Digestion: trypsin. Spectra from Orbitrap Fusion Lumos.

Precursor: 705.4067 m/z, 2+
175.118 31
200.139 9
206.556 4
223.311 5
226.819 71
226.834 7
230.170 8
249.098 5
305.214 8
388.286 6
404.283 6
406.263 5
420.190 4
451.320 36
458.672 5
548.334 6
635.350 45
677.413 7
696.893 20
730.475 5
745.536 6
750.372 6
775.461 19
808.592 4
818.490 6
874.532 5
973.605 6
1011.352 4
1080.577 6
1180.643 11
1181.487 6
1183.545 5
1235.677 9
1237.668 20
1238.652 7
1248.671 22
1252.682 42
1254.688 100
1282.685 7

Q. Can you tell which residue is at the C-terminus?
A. Residue: arginine (R).

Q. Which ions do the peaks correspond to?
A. 175.12: y_1+ +R | 635.35: y_5+ | 750.37: y_6+ +D | 775.46: b_4+ | 874.53: b_5+ +V | 973.61: b_6+ +V | 1235.68: b_8+ +FD | 420.19: y_3-NH3+ | 200.14: a_2+ | 696.89: prec-NH3++ | 305.21: intact tag

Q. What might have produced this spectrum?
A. NIK(+304.21)DVVFDR
Estimated confidence: 99%

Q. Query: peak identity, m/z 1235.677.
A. That peak, m/z 1235.677, is b_8+: the first 8 residues (NIKDVVFD), charge 1+.

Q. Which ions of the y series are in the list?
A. y1, y5 and y6.

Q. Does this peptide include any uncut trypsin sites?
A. 1 skipped, after K3.